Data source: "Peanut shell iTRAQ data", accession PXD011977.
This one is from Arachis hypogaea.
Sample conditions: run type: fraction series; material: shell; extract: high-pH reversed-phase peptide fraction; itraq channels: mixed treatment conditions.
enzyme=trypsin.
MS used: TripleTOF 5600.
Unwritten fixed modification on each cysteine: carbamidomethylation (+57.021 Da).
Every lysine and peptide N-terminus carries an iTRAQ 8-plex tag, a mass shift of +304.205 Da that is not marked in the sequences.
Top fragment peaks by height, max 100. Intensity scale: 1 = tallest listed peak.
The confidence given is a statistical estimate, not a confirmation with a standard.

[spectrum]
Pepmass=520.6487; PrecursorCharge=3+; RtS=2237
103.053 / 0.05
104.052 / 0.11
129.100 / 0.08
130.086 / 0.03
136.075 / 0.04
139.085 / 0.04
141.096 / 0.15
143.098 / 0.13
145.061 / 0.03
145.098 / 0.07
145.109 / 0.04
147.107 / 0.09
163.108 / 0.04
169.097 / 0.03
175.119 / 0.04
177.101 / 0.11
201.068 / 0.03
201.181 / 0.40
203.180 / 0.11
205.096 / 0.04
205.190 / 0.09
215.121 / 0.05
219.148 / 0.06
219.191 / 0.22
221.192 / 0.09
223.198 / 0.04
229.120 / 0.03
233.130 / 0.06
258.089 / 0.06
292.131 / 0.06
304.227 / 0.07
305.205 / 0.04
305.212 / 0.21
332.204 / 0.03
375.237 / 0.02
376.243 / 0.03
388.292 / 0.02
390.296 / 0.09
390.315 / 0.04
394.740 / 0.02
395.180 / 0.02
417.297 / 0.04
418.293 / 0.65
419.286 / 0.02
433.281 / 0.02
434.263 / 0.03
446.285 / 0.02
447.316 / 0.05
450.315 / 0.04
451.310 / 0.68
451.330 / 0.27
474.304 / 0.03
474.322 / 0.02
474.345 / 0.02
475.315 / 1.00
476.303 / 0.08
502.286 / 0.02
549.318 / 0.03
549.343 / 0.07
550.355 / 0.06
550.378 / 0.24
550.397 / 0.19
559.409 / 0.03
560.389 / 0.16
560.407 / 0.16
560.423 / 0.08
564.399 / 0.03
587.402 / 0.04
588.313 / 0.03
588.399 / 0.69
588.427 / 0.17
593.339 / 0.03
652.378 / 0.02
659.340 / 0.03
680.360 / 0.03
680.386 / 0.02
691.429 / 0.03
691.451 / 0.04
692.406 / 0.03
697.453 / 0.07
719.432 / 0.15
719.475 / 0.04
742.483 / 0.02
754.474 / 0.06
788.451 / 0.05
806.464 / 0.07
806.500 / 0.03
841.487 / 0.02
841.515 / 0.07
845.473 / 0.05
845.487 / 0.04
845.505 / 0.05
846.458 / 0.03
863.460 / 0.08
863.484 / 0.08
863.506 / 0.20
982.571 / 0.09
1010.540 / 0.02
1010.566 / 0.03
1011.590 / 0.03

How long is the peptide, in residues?
It has 9 residues.

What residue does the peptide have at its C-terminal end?
Lysine [K].

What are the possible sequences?
LGLMSGFVK (99%)

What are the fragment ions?
104.05 = immonium M; 145.06 = int(SG); 177.10 = int(GF-CO); 205.10 = int(GF); 305.21 = cleaved tag; 390.30 = a1; 418.29 = b1; 447.32 = a2; 451.31 = y1; 475.32 = b2; 550.38 = y2; 560.41 = a3; 588.40 = b3; 697.45 = y3; 719.43 = b4; 754.47 = y4; 788.45 = b5-H2O; 806.46 = b5; 841.52 = y5; 845.49 = b6-H2O; 863.51 = b6; 1010.57 = b7

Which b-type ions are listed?
b1, b2, b3, b4, b5, b6 and b7.

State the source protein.
dihydrolipoyllysine-residue succinyltransferase (Ahy_B04g069471, A0A444ZCQ1), residues 336 to 344; number of other genes with the same peptide: 3.

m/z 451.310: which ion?
m/z 451.310 is labelled y1, which refers to the last residue (K), charge 1+.